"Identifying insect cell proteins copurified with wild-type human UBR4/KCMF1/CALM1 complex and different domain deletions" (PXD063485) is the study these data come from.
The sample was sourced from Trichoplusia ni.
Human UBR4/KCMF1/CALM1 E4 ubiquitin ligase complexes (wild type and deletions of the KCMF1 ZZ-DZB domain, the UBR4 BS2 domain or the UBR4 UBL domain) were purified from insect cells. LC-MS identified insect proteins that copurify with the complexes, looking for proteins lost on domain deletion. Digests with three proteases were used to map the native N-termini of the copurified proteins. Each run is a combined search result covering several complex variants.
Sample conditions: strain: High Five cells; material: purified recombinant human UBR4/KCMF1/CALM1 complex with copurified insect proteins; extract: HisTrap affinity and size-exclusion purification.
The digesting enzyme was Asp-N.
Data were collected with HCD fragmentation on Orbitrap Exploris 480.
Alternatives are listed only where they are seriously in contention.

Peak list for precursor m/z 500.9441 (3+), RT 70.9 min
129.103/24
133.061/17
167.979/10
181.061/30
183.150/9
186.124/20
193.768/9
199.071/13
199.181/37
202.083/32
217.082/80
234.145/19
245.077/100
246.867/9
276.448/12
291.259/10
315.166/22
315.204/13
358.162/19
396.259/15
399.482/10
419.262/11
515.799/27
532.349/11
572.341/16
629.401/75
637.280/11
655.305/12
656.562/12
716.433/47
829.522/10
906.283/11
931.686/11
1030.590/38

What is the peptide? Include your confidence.
DELISNLSPIGKKS 0.99

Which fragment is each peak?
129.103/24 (?)
133.061/17 (?)
167.979/10 (?)
181.061/30 (?)
183.150/9 (?)
186.124/20 (internal GK)
193.768/9 (?)
199.071/13 (?)
199.181/37 (?)
202.083/32 (internal SN)
217.082/80 (a_2)
234.145/19 (y_2)
245.077/100 (b_2)
246.867/9 (?)
276.448/12 (?)
291.259/10 (?)
315.166/22 (internal ISN)
315.204/13 (y_6²⁺)
358.162/19 (b_3)
396.259/15 (internal PIGK)
399.482/10 (?)
419.262/11 (y_4)
515.799/27 (y_10²⁺)
532.349/11 (y_5)
572.341/16 (y_11²⁺)
629.401/75 (y_6)
637.280/11 (?)
655.305/12 (?)
656.562/12 (?)
716.433/47 (y_7)
829.522/10 (y_8)
906.283/11 (?)
931.686/11 (?)
1030.590/38 (y_10)

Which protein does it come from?
Titin homolog (LOC113500926, A0A7E5WB68), residues 74 to 87.

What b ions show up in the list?
b2 and b3.

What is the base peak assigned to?
Assignment for m/z 245.077: b_2, i.e. the first 2 residues (DE), charge 1+.

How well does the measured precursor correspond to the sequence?
The error is -6.0 ppm, given a calculated m/z of 500.9471.